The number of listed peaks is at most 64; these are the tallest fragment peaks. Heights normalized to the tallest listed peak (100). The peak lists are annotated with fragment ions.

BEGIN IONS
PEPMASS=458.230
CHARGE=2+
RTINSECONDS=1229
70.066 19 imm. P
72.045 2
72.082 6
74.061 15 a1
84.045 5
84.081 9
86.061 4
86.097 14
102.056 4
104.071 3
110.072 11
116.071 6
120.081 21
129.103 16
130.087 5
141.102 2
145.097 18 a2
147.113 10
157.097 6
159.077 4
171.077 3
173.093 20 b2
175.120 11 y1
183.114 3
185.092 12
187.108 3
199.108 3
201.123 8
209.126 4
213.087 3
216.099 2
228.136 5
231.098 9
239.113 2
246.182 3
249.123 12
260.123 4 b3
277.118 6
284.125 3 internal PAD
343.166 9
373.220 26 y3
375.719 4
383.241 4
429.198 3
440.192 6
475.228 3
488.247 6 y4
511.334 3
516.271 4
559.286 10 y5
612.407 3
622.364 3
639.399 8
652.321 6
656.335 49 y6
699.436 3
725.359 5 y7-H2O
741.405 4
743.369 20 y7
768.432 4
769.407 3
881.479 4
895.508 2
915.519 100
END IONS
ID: TASPADPTR
Conf.: confident, 99%
Monoisotopic mass: 914.4458 Da | Bond coverage: 6 of 8 | Protein: Histone-lysine N-methyltransferase 2B (KMT2B, Q9UMN6) | Residues: 2153-2161 | Measured neutral mass: 914.445 Da | Order not fixed by the main ion series: T1-A2, P7-T8

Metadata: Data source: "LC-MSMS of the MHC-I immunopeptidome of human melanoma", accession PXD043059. The sample material stems from Homo sapiens. Sample details: extract: MHC class I immunoprecipitated peptides. Digestion protocol: none (no protease). Recorded on orbitrap.